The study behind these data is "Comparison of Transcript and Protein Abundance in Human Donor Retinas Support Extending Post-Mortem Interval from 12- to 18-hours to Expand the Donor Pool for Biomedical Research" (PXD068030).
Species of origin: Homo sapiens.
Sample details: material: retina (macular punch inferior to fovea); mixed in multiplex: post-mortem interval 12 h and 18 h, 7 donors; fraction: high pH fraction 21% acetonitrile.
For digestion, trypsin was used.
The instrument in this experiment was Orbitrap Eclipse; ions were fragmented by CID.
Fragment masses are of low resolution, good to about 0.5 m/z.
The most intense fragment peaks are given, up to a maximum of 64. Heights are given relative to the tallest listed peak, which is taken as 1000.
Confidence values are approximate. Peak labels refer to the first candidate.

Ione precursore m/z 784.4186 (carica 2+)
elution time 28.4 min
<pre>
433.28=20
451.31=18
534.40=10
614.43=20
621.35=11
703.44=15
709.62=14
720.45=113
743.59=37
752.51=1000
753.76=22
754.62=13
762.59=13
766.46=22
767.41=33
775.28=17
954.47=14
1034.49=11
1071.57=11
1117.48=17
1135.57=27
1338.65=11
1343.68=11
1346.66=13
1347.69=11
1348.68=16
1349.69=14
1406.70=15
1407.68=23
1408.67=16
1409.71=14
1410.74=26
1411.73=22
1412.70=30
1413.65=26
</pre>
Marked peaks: 451.31 y1, 614.43 y2, 743.59 y3, 1135.57 y7, 954.47 b6
Interpretation: [TMTpro]-QTSGM[Oxidation]EYK[TMTpro] (90%)
Theoretical neutral mass: 1566.8209 Da
Mass error: +1.1 ppm
Explained intensity: 7%
Protein: Calnexin (CANX, P27824)
Species: Homo sapiens
Precursor neutral mass: 1566.823 Da
Residues the ladder does not order: T2-M5